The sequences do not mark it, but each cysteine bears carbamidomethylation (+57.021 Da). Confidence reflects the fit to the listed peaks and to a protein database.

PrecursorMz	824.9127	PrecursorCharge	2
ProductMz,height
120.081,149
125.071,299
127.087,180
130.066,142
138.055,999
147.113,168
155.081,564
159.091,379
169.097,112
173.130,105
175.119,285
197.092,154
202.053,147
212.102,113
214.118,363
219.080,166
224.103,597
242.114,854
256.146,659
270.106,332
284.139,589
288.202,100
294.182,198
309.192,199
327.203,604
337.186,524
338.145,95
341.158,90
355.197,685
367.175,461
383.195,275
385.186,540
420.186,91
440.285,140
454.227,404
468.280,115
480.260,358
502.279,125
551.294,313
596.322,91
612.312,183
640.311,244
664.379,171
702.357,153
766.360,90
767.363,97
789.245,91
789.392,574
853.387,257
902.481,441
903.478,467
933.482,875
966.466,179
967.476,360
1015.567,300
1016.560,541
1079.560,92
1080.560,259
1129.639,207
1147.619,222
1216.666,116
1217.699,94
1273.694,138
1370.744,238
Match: AM[Oxidation]PWTLPGDLAWFK, 0.99
Mods: oxidation on M2 | Theoretical neutral mass: 1647.8119 Da | Precursor mass error: -0.7 ppm | Bond coverage: 9 of 13 | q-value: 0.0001 | Protein: Dihydrofolate reductase (folA, B4F2I5) | Taxon: Proteus mirabilis
Interpreted peaks: 120.081 is imm F | 147.113 is y1 | 155.081 is b2-CH4SO | 159.091 is imm W | 219.080 is b2 | 294.182 is y2 | 480.260 is y3 | 551.294 is y4 | 664.379 is y5 | 789.392 is y13^2 | 933.482 is y8 | 1147.619 is y10

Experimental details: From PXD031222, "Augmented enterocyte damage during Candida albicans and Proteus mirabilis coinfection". Species listed for the study: Candida albicans and Proteus mirabilis HI4320. The proteins were cleaved with trypsin. Instrument used: Q Exactive HF.